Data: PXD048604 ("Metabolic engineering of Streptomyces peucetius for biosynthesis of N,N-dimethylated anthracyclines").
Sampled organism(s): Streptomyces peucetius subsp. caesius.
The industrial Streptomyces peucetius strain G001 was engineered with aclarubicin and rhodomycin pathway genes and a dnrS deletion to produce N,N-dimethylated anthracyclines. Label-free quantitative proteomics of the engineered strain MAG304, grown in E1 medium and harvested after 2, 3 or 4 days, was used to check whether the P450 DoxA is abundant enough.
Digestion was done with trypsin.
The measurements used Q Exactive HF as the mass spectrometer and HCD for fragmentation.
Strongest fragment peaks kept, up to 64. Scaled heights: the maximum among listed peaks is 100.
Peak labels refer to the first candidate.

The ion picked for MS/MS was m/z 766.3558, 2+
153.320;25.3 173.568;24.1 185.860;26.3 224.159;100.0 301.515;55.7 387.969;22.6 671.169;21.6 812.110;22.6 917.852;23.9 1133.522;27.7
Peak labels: y(10) = 1133.522
Candidate peptides:
  TPAEGEQSNEDKAR (prob. 0.60)
  anything else (prob. 0.40)